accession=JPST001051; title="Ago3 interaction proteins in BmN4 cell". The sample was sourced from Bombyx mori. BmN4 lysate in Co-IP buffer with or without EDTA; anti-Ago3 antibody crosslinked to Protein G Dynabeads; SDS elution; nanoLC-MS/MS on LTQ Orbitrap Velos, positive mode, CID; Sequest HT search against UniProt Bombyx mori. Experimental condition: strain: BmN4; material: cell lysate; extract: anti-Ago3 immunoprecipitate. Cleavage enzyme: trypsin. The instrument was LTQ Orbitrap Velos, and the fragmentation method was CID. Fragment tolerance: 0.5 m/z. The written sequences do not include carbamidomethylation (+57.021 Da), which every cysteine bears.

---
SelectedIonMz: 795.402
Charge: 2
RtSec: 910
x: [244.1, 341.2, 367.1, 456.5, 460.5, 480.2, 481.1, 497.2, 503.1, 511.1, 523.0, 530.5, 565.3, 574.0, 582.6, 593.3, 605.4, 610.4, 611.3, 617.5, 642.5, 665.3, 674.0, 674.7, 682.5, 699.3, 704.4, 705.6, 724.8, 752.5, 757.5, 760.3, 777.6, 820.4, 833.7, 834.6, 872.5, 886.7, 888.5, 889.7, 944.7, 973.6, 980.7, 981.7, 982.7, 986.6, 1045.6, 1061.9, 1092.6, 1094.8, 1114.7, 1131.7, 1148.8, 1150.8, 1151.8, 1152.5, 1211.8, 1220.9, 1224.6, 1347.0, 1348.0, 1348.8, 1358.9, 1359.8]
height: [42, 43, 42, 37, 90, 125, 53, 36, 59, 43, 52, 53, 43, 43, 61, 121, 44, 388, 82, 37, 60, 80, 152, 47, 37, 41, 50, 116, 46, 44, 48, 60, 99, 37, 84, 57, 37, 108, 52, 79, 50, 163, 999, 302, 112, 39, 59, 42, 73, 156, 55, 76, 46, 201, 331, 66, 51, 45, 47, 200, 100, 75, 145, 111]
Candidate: NEPVGIFESSANIGR (confident)
Modified residues: none; Monoisotopic mass: 1588.7845 Da; Matched intensity: 60%; Bond coverage: 11 of 14; Order taken from the database: N1-E2, N12-I13, G14-R15
Annotation:
530.5: y5
617.5: y6 +S
833.7: y8 +ES
980.7: y9 +F
1150.8: y11 +GI
1347.0: y13 +PV
674.0: y13 2+
244.1: b2 +NE
341.2: b3 +P
497.2: b5 +VG
610.4: b6 +I
757.5: b7 +F
886.7: b8 +E
973.6: b9 +S
1131.7: b11 +SA
1358.9: b13 +NI
480.2: b5-NH3
593.3: b6-NH3
1114.7: b11-NH3
582.6: a6
481.1: b5-NH3 13C
611.3: b6 13C
834.6: y8 13C
981.7: y9 13C
1348.0: y13 13C
1359.8: b13 13C